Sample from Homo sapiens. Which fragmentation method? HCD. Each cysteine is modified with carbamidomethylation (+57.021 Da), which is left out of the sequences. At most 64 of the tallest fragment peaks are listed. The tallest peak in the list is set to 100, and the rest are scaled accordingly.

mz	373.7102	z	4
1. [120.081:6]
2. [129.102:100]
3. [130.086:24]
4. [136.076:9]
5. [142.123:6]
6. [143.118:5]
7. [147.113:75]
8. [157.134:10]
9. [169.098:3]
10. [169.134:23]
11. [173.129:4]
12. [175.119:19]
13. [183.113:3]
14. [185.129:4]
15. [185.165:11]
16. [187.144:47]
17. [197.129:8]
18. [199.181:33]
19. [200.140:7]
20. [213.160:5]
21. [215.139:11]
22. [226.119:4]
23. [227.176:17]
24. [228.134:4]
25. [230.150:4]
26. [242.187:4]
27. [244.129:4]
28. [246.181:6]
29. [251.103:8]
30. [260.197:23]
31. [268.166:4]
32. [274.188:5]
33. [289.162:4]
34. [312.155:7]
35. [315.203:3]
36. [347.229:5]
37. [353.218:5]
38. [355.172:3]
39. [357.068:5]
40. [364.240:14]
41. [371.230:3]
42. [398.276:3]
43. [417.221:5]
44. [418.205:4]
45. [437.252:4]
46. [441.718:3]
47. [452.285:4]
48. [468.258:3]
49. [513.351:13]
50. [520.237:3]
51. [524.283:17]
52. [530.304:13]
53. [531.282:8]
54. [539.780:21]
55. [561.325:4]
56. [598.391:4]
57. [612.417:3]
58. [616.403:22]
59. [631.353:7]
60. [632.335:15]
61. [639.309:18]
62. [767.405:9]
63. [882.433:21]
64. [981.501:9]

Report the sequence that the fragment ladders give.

Since the precursor at m/z 373.7102 has charge 4+, its neutral mass is 1490.812 Da.

y fragments, read from the C-terminus, starting with one water and one proton (19.018):
y1 175.119: +156.101 = R
y2 274.188: +99.069 = V
y3 437.252: +163.064 = Y
y4 524.283: +87.031 = S
y5 639.309: +115.026 = D
y6 767.405: +128.096 = K
y7 882.433: +115.028 = D
y8 981.501: +99.068 = V
Last y ion to MH+: 510.32 = a gap (residues unknown)

From these steps alone: [gap 510.32]VDKDSYVR.

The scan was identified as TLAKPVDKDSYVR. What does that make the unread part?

510.32: TLAKP, 510.317 by calculation
Whole peptide: calculated 1490.809 Da, measured 1490.812.

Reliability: 99%
What each peak is: a2 (187.144), y9++ (539.780), y7 (882.433), y1 (175.119), y5 (639.309), y4 (524.283), b2 (215.139), y8 (981.501), y6 (767.405), Imm-Y (136.076), b2-H2O (197.129), internal PVD (312.155), y2 (274.188), b3-H2O (268.166), y3 (437.252), y7++ (441.718)